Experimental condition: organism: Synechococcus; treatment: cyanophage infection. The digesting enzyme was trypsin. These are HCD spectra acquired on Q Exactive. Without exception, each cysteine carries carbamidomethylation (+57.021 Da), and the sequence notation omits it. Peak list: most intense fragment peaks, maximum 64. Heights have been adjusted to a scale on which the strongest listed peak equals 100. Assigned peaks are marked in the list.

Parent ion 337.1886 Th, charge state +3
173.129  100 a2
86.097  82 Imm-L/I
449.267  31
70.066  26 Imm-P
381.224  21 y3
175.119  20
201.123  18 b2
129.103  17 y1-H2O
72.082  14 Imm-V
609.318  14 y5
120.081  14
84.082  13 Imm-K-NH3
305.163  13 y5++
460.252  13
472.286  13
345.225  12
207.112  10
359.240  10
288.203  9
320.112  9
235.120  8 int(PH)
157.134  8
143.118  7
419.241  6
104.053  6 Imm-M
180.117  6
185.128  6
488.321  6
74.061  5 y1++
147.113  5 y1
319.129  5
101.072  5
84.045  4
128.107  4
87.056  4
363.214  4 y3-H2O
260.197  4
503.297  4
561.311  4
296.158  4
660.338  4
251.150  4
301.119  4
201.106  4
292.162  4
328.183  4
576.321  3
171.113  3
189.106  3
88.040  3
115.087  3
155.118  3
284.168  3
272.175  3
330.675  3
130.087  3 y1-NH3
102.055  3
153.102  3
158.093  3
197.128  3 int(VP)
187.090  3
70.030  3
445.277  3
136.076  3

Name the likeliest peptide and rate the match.
SITVPMPHK (99%)

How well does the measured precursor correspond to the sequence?
Compared with the calculated m/z (337.1882), the error amounts to +1.3 ppm.

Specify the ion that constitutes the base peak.
m/z 173.129: a2, the first 2 residues (SI), charge 1+, minus CO.

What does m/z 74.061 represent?
The signal at m/z 74.061 corresponds to y1++, namely the last residue (K), charge 2+.